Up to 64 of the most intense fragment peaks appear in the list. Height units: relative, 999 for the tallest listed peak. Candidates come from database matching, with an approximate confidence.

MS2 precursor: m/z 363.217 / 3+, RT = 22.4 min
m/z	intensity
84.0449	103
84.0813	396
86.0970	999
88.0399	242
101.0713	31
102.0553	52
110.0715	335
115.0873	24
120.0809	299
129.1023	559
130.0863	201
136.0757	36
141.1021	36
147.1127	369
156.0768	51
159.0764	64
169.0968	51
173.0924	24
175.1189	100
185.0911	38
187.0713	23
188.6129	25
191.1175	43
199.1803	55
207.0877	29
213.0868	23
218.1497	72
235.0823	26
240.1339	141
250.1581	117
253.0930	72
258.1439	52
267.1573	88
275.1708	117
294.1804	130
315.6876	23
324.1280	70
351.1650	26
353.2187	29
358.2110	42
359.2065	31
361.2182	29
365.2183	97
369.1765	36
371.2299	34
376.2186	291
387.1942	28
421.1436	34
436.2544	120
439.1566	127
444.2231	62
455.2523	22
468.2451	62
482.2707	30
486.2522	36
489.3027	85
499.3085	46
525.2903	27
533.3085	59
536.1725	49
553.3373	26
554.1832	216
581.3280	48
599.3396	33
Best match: EKEVLITGAK (99%)
Mods: none
Backbone bonds with an ion: 7 of 9
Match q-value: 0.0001
Neutral mass: 1086.629 Da
Fragment ions:
86.0970	imm. L/I
129.1023	y1-H2O
84.0813	imm. K-NH3
147.1127	y1
376.2186	y4
130.0863	y1-NH3
240.1339	b2-H2O
275.1708	y3
84.0449	imm. E-H2O
489.3027	y5
218.1497	y2
468.2451	b4-H2O
258.1439	b2
102.0553	a1
581.3280	b5-H2O
358.2110	y4-H2O
185.0911	b3-H2O^2
486.2522	b4
369.1765	b3-H2O
599.3396	b5
188.6129	y4^2
Likely interfering peptide: HDADDPAAFK, charge 3, m/z 362.83; its peaks: b2 253.0930, y2 294.1804, b3 324.1280, y3 365.2183, y4 436.2544, b4 439.1566, y5 533.3085, b5 554.1832

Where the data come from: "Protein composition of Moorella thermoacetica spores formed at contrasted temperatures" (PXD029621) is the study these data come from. This one is from Moorella thermoacetica ATCC 39073. The sample: strain: ATCC 39073; material: spores; treatment: sporulation at 55 °C; medium: meat liver agar; extract: total spore protein extract. Peptides were produced with trypsin as the protease. Instrument: Exactive Plus; fragmentation: HCD.